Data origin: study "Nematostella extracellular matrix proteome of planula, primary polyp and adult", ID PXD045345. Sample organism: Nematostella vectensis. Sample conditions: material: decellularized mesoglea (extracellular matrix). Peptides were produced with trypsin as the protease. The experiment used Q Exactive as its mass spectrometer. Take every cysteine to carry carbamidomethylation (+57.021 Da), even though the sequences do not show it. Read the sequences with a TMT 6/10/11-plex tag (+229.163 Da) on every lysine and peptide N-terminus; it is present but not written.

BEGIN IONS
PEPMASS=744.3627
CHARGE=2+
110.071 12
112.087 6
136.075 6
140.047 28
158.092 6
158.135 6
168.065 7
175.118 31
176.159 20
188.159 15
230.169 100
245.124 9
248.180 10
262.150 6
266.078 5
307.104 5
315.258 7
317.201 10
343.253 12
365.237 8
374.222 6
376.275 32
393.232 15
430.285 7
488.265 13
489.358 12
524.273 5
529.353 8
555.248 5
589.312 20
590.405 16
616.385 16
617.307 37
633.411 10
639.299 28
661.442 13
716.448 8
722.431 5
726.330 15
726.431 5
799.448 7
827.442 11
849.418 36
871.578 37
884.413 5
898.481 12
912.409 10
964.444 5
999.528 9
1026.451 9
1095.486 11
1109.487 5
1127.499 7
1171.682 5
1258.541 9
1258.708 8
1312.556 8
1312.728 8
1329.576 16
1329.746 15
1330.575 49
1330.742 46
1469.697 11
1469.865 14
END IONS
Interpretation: YMDSWNTVSR
Assignment confidence: near certain
Elemental formula: C62[13C]4H99N16[15N]O20S
Calculated mass: 1486.7078 Da
Error: +2.1 ppm
Explained intensity: 35%
Bond coverage: 9 of 9
Protein: Mitochondrial import inner membrane translocase subunit (NEMVEDRAFT_v1g230807, A7SRZ6)
Position in protein: 51-60
Organism: Nematostella vectensis
Order not fixed by the main ion series: none
Fragment matches:
mz,ion
175.118,y1+
262.150,y2+
849.418,y7+
964.444,y8+
1095.486,y9+
393.232,b1+
524.273,b2+
639.299,b3+
726.330,b4+
912.409,b5+
1026.451,b6+
1127.499,b7+
158.092,y1-NH3+
245.124,y2-NH3+
1109.487,b7-H2O+
365.237,a1+
884.413,a5+
112.087,R-NH3 immonium
136.075,Y immonium
230.169,intact tag